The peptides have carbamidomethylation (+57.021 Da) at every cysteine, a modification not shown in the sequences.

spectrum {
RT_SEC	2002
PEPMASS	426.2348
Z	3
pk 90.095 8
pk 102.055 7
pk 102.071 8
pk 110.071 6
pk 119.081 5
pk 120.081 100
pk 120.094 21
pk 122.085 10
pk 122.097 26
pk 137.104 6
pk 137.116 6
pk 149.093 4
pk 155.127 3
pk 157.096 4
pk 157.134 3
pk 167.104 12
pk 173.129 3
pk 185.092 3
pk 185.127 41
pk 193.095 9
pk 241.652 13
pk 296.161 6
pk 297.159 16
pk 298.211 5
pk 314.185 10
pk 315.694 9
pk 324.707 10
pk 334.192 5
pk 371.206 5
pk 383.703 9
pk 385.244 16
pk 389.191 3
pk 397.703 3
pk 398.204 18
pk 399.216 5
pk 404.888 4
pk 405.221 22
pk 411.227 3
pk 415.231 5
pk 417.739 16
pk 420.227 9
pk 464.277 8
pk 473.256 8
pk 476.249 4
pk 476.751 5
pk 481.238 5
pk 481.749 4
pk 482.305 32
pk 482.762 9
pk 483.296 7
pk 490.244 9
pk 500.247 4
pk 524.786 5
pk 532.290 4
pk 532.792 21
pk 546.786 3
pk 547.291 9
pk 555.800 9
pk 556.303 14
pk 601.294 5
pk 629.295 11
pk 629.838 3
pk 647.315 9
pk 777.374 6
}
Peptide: FR(+10.01)EGER(+10.01)PSLR(+10.01) 99%
Mods: a heavy SILAC label on R2, a heavy SILAC label on R6 and a heavy SILAC label on R10; Chemical formula: C35[13C]18H87N7[15N]12O16; Calculated mass: 1275.6826 Da; Precursor mass error: -0.0 ppm; Explained intensity: 47%; Backbone bonds with an ion: 8 of 9; Protein match: Eukaryotic translation initiation factor 3 subunit M (EIF3M, Q7L2H7); Residues: 93-102; Organism: Homo sapiens; Residues whose order the peaks leave open: F1-R2
Peak annotations:
m/z 185.127: y1
m/z 298.211: y2
m/z 385.244: y3
m/z 241.652: y4 2+
m/z 324.707: y5 2+
m/z 417.739: y7 2+
m/z 314.185: b2
m/z 500.247: b4
m/z 629.295: b5
m/z 398.204: b6 2+
m/z 490.244: b8 2+
m/z 546.786: b9 2+
m/z 473.256: y8-H2O 2+
m/z 297.159: b2-NH3
m/z 481.238: b8-H2O 2+
m/z 415.231: a3
m/z 601.294: a5
m/z 157.096: internal-PS-CO
m/z 185.092: internal-PS
m/z 296.161: internal-R(+10.01)E
m/z 102.055: immonium E
m/z 120.081: immonium F

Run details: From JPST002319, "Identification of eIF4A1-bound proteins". The sample derives from Homo sapiens. Recorded for this sample: strain: HEK293; material: cells; extract: streptavidin pulldown; silac mix: light naive cells vs heavy SBP-tagged eIF4A1-expressing cells. Peptides were produced with trypsin as the protease. Analysis was carried out on Q Exactive.